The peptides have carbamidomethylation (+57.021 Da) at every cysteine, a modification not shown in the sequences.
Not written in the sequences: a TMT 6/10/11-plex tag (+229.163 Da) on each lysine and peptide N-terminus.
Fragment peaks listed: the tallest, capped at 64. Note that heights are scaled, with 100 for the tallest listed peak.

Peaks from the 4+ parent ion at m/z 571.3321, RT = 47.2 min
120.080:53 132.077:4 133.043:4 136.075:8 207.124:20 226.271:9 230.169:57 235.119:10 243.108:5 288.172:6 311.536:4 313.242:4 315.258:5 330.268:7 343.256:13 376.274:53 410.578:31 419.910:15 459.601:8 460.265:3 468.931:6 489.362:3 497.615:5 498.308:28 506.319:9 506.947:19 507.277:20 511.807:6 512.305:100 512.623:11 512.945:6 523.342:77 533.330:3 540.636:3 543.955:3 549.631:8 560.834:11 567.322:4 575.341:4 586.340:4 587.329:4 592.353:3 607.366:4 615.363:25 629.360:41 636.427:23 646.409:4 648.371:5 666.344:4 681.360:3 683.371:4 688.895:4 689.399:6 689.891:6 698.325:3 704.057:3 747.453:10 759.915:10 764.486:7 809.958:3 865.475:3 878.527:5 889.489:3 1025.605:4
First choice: IYCKPHFNQLFK
P(correct): 99%
Matched intensity: 72%; Taxon: Homo sapiens; Precursor neutral mass: 2281.299 Da
Peak annotations:
120.080	Imm-F
133.043	Imm-C(cam)
136.075	Imm-Y
207.124	internal PH-CO
230.169	cleaved tag
235.119	internal PH
243.108	internal NQ
315.258	a1
343.256	b1
376.274	y1
419.910	b6(3+)
468.931	b7(3+)
506.319	b2
506.947	b8(3+)
507.277	b8(3+) 13C
512.305	b4(2+)
523.342	y2
549.631	b9(3+)
560.834	b5(2+)
587.329	b10(3+)
629.360	b6(2+)
636.427	y3
666.344	b3
681.360	internal YCK
747.453	y4-NH3
759.915	b8(2+)
764.486	y4
878.527	y5
1025.605	y6

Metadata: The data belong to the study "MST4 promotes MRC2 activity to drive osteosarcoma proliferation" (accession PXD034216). Species sampled: Homo sapiens. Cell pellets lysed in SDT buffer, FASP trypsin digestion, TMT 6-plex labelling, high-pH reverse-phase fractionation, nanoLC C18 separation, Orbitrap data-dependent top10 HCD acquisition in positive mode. Recorded for this sample: strain: SaOS-2; material: osteosarcoma cells; tmt mix: MST4 overexpression and empty vector control, three replicates each. Proteins were cut into peptides with trypsin. Which instrument and fragmentation? Orbitrap Fusion and HCD.